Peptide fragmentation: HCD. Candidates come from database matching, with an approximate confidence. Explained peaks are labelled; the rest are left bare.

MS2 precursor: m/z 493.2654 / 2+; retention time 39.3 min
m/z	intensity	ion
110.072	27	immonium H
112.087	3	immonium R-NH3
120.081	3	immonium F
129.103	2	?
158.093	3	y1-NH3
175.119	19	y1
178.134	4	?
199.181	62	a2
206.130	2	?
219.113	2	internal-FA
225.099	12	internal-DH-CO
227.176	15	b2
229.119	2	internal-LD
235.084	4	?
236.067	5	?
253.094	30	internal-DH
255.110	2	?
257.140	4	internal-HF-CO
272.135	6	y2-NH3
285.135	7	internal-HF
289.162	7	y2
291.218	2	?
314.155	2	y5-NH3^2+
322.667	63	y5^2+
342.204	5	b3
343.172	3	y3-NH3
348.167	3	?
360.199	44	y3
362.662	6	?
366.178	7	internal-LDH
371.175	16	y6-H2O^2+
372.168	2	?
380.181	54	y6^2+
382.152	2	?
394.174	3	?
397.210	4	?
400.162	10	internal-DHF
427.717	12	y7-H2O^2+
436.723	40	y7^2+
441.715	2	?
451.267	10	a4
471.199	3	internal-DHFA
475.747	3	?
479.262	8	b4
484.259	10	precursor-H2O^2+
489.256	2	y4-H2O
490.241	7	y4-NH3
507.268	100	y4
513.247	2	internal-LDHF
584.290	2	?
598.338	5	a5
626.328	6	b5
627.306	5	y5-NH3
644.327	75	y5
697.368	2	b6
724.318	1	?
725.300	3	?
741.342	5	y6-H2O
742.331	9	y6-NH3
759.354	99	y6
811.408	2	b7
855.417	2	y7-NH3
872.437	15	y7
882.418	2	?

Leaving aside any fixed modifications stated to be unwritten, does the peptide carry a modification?
No modification to report.

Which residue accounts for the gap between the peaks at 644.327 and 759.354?
Gap of 115.027 observed, consistent with residue mass 115.027 for aspartate (D).

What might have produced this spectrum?
LLDHFANR
Probability: 0.99
Other possibilities: n/a